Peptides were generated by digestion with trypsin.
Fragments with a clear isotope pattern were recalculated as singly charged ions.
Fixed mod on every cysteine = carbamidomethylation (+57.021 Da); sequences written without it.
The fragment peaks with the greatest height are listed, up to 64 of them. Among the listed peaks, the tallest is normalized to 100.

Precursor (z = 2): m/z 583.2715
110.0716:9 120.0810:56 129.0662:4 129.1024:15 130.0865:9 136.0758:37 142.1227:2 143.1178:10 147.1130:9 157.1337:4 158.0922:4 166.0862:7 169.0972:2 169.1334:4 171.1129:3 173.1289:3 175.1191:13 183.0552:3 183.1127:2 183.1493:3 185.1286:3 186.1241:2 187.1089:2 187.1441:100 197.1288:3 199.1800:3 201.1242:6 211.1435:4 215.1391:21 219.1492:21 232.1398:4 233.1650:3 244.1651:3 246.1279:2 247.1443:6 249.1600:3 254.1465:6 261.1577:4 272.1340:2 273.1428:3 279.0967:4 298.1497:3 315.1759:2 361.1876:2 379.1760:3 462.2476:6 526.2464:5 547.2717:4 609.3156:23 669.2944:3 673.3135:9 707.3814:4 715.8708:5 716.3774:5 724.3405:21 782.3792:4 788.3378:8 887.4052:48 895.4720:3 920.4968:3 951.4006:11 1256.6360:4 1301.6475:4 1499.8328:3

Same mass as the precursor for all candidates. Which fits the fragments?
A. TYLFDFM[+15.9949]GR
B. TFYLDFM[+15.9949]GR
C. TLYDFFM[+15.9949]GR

TLYDFFM[+15.9949]GR, choice C. Matched ions (b and y): 5 for A, 4 for B and 8 for C.

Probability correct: 99%
Ions assigned:
120.0810  F immonium
136.0758  Y immonium
158.0922  y(1)-NH3
175.1191  y(1)
187.1441  a(2)
197.1288  b(2)-H2O
215.1391  b(2)
232.1398  y(2)
279.0967  internal YD
315.1759  y(3)-CH4SO
379.1760  y(3)
462.2476  y(4)-CH4SO
526.2464  y(4)
609.3156  y(5)-CH4SO
673.3135  y(5)
724.3405  y(6)-CH4SO
788.3378  y(6)
887.4052  y(7)-CH4SO
951.4006  y(7)